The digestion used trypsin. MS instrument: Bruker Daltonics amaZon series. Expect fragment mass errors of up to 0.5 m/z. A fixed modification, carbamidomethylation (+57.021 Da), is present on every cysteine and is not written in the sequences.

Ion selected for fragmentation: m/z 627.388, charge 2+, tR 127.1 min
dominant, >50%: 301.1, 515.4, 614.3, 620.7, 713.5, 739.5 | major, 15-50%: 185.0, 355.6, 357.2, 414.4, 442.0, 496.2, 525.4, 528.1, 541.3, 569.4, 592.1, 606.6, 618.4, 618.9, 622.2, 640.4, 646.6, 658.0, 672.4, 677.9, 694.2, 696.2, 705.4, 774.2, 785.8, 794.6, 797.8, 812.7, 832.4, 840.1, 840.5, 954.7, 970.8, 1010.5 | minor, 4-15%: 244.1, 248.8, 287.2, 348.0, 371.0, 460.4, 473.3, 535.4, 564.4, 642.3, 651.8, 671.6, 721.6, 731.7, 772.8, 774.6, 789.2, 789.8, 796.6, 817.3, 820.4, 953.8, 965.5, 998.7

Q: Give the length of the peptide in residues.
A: 13 residues in total.

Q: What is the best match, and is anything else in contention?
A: ALADAVVVTLGPK - 99%

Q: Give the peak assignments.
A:
- y6, 614.3
- y3, 301.1
- y7, 713.5
- y5, 515.4
- b8, 739.5
- b7, 640.4
- b6, 541.3
- b11, 1010.5
- y4 or a5, 414.4
- y8, 812.7
- p-H2O 2+, 618.4
- b9, 840.5
- b2, 185.0
- y7 2+, 357.2
- y12 2+, 592.1
- y10, 998.7
- y2, 244.1
- y11 2+, 535.4

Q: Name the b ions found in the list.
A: b2, b6, b7, b8, b9 and b11.